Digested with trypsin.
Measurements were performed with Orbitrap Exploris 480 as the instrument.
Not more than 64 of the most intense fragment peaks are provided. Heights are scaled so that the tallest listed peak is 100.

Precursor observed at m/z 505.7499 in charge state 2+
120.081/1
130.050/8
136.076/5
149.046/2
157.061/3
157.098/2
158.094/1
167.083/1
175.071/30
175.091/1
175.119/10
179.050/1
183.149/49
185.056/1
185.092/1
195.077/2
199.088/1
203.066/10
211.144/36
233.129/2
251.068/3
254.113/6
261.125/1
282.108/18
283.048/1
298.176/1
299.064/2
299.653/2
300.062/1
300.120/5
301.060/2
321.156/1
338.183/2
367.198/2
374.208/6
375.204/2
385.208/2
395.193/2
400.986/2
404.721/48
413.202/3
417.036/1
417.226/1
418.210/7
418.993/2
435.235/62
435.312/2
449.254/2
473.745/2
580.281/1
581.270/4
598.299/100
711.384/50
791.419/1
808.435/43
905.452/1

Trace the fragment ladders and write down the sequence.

Neutral mass 1009.485 Da (precursor m/z 505.7499, 2+).

y fragments, read from the C-terminus, starting with one water and one proton (19.018):
y1 175.119: +156.101 = R
y2 338.183: +163.064 = Y
y3 435.235: +97.052 = P
y4 598.299: +163.064 = Y
y5 711.384: +113.085 = L/I
y6 808.435: +97.051 = P
End of the y ladder to MH+: 202.06 = a gap that could be D + S

b series (read from the N-terminus; start 1.007, a proton):
b2 203.066: +202.059 = a gap that could be A + M, or D + S
b3 300.120: +97.054 = P
b4 413.202: +113.082 = L/I

Putting the steps together: {202.059}PLYPYR. This is not a full sequence. Leu and Ile weigh the same, so both are written L.

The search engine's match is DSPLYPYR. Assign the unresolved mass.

DS weighs 202.059, for the gap of 202.059.
The peptide's calculated mass is 1009.487 Da.

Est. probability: 0.99
Ion assignments: 136.076 is imm(Y), 157.098 is int SP-CO, 158.094 is y1-NH3, 167.083 is int SP-H2O, 175.071 is a2, 175.119 is y1, 183.149 is int PL-CO, 185.056 is b2-H2O, 185.092 is int SP, 203.066 is b2, 211.144 is int PL, 233.129 is int YP-CO, 261.125 is int YP, 282.108 is b3-H2O, 298.176 is int SPL, 299.653 is y4²⁺, 300.120 is b3, 321.156 is y2-NH3, 338.183 is y2, 374.208 is int PLY, 385.208 is a4, 395.193 is b4-H2O, 404.721 is y6²⁺, 413.202 is b4, 417.226 is y3-H2O, 418.210 is y3-NH3, 435.235 is y3, 581.270 is y4-NH3, 598.299 is y4, 711.384 is y5, 808.435 is y6